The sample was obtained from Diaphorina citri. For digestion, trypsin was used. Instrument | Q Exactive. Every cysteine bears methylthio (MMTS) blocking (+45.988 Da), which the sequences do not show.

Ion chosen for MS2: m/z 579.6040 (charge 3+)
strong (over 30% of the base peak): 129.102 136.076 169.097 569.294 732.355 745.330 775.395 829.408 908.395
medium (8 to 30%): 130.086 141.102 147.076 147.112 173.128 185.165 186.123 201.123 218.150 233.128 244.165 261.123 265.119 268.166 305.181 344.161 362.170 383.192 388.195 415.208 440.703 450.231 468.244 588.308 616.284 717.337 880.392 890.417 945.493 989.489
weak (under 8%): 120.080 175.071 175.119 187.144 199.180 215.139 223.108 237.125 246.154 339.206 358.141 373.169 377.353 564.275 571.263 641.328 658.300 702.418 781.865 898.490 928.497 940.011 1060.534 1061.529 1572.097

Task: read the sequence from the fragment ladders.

The precursor, m/z 579.6040 with charge state 3+, has neutral mass 1735.790 Da.

y series (read from the C-terminus; start 19.018, water plus a proton):
y1 147.112: +128.094 = K
y2 218.150: +71.038 = A
y3 305.181: +87.031 = S
y4 468.244: +163.063 = Y
y5 569.294: +101.050 = T
y6 732.355: +163.061 = Y
y7 829.408: +97.053 = P
The whole peptide (MH+) lies 907.39 above the last y ion, matching a stretch that the mass alone does not identify

Reading the b ions from the N-terminus, with a proton (1.007) as the start:
b2 175.071: +174.064 = possibly S + S
b4 388.195: +213.124 = a gap that may be G + R, or N + V (this step gives no order)
b6 616.284: +228.089 = a gap that may be M + P, or N + N (this step gives no order)
b7 745.330: +129.046 = E
b8 908.395: +163.065 = Y

Putting the steps together: <174.064><213.124><228.089>EYPYTYSAK. This is not a full sequence.

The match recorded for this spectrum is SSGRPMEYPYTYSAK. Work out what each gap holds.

SS accounts for the 174.064 gap (calc. 174.064).
GR accounts for the 213.124 gap (calc. 213.123).
PM accounts for the 228.089 gap (calc. 228.093).
Calculated mass 1735.788 Da; observed 1735.790 Da.

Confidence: high, 99%
Interpreted peaks: 129.102 [y1-H2O], 130.086 [y1-NH3], 136.076 [imm(Y)], 147.076 [a2], 147.112 [y1], 175.071 [b2], 201.123 [y2-NH3], 218.150 [y2], 233.128 [YP-CO internal], 237.125 [YT-CO internal], 261.123 [YP internal], 265.119 [YT internal], 305.181 [y3], 344.161 [PYT-H2O internal], 358.141 [PME internal], 362.170 [PYT internal], 373.169 [b7++], 388.195 [b4], 415.208 [y7++], 450.231 [y4-H2O], 468.244 [y4], 569.294 [y5], 616.284 [b6], 717.337 [a7], 732.355 [y6], 745.330 [b7], 781.865 [y13++], 829.408 [y7], 880.392 [a8], 908.395 [b8]